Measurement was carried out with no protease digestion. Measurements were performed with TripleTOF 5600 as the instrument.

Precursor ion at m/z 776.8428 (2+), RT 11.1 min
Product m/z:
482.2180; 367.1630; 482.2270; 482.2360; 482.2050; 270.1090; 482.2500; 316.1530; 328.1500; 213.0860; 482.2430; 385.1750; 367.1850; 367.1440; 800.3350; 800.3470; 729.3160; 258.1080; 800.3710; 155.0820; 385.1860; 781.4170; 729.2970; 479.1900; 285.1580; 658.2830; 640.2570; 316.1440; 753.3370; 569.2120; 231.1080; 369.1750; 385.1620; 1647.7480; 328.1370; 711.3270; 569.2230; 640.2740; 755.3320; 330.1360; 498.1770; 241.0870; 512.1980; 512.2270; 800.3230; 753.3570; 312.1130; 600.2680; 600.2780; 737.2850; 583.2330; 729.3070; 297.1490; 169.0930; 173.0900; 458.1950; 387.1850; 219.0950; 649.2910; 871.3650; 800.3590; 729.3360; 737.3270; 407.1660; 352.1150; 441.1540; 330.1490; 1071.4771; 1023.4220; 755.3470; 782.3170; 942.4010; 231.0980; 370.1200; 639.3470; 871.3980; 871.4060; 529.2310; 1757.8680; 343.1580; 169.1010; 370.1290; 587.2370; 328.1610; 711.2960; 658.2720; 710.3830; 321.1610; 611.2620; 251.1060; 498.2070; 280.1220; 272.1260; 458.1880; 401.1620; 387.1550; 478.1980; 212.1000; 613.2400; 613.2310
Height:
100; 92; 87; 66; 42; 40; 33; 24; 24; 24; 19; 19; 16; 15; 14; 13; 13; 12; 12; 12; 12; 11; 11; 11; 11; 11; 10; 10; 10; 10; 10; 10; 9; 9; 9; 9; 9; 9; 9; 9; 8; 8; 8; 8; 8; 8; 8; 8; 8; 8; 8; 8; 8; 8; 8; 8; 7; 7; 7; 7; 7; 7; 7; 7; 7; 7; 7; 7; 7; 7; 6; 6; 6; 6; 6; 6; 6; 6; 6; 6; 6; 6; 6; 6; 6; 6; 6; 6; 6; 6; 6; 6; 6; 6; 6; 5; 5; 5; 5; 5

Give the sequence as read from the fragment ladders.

Precursor at m/z 776.8428 and 2+, hence neutral mass 1551.671 Da.

y series read C-terminus first; origin at water plus a proton (19.018):
y2 231.0980: +212.0802 = a gap, perhaps D + P
y3 328.1500: +97.0520 = P
y4 385.1750: +57.0250 = G
y5 482.2270: +97.0520 = P
y6 611.2620: +129.0350 = E
y8 753.3370: +142.0750 = a mass that would fit A + A
MH+ - last y ion: 799.34 = a gap, left open

Reading the b ions from the N-terminus, with a proton (1.007) as the start:
b2 258.1080: +257.1007 = a gap, perhaps A + W, or E + Q
b3 387.1550: +129.0470 = E
b5 587.2370: +200.0820 = a gap, perhaps A + E
b6 658.2720: +71.0350 = A
b7 729.3070: +71.0350 = A
b8 800.3470: +71.0400 = A
b9 871.3650: +71.0180 = A
b10 942.4010: +71.0360 = A

Combined: [257.1007]E[200.0820]AAAAAEPGP[212.0802]. These steps give only the mass of each gap.

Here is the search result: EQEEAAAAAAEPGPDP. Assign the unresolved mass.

The gap of 257.1007 is EQ, calculated 257.101.
The gap of 200.0820 is EA, calculated 200.080.
The gap of 212.0802 is DP, calculated 212.080.
Whole peptide: calculated 1551.669 Da, measured 1551.671.

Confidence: 99%
Identified fragments:
* 367.16 = y(4)-18
* 482.23 = y(5)
* 270.11 = internal GPD
* 328.15 = y(3)
* 213.09 = y(2)-18
* 385.18 = y(4)
* 800.35 = b(8)
* 258.11 = b(2)
* 285.16 = internal AAAA
* 640.26 = b(6)-18
* 753.34 = y(8)
* 369.18 = internal AAEP
* 569.22 = b(5)-18
* 498.18 = b(4)-18
* 729.31 = b(7)
* 871.37 = b(9)
* 1071.48 = b(11)
* 782.32 = b(8)-18
* 942.40 = b(10)
* 231.10 = y(2)
* 370.12 = b(3)-17
* 587.24 = b(5)
* 711.30 = b(7)-18
* 658.27 = b(6)
* 611.26 = y(6)
* 272.13 = internal EAA
* 458.19 = internal QEEA
* 387.16 = b(3)